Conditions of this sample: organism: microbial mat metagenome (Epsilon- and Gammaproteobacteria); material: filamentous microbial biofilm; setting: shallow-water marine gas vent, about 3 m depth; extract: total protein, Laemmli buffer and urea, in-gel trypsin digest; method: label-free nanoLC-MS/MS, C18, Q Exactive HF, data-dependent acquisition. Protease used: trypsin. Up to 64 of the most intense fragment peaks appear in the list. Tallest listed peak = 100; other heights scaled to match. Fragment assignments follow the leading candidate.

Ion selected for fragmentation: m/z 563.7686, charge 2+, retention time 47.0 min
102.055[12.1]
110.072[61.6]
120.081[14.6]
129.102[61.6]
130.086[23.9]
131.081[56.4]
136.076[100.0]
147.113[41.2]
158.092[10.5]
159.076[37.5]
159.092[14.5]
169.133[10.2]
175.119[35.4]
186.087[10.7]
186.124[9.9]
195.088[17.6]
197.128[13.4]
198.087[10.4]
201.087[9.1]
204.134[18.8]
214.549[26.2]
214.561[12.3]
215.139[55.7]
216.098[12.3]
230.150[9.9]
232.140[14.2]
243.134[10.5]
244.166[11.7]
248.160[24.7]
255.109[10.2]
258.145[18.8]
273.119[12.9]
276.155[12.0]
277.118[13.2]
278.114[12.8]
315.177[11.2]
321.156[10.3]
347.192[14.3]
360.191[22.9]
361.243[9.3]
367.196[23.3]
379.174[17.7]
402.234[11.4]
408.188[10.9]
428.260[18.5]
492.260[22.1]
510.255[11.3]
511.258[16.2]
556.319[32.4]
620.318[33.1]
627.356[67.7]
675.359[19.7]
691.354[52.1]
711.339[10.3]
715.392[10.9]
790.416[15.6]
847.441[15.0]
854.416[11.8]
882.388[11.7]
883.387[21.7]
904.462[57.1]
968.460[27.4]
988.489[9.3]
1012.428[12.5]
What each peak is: 175.119 y1 +R, 232.140 y2 +G, 379.174 y3 +M[Oxidation], 492.260 y4 +I, 620.318 y5 +Q, 691.354 y6 +A, 854.416 y7 +Y, 968.460 y9 +GG, 159.076 b2 +SA, 216.098 b3 +G, 273.119 b4 +G, 158.092 y1-NH3, 315.177 y3-CH4SO, 428.260 y4-CH4SO, 556.319 y5-CH4SO, 627.356 y6-CH4SO, 790.416 y7-CH4SO, 847.441 y8-CH4SO, 904.462 y9-CH4SO, 198.087 b3-H2O, 255.109 b4-H2O, 131.081 a2, 186.087 AGG internal, 278.114 GGY internal, 136.076 immonium Y
Proposed peptide: SAGGYAQIM[Oxidation]GR - secure
PTMs: oxidation on M9 | Calculated mass: 1125.5237 Da | Precursor error: -0.9 ppm | Matched intensity: 49% | Bonds covered: 9 of 10 | Observed mass: 1125.523 Da | Residues the ladder does not order: S1-A2